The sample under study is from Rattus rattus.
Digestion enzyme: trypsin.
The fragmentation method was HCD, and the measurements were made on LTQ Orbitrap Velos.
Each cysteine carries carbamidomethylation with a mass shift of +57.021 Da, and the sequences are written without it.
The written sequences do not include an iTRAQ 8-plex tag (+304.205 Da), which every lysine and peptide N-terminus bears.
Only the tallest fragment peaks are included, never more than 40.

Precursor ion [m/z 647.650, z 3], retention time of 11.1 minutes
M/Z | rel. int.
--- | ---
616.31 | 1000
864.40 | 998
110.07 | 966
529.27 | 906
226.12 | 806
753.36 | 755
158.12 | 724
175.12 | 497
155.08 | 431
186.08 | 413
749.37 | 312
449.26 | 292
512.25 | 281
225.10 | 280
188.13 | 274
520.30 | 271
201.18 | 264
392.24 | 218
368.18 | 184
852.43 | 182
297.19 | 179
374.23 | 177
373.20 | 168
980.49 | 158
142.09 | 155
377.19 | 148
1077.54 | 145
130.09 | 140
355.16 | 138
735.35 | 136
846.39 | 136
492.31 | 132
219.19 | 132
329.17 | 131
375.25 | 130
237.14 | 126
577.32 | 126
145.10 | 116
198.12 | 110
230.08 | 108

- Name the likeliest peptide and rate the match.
  SGAGGDDPGAVHSPQER, 0.99

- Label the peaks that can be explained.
  110.07 imm(H)
155.08 int. PG
175.12 y1
198.12 int. PQ-CO
225.10 int. HS
226.12 int. PQ
230.08 int. GGD
237.14 int. VH
355.16 int. PQE
368.18 y6-H2O(2+)
377.19 y6(2+)
392.24 b1
449.26 b2
492.31 a3
512.25 y4-NH3
520.30 b3
529.27 y4
577.32 b4
616.31 y5
735.35 y6-H2O
749.37 b6
753.36 y6
846.39 b7-H2O
852.43 y7
864.40 b7
980.49 y9
1077.54 y10

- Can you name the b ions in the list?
  b1, b2, b3, b4, b6 and b7.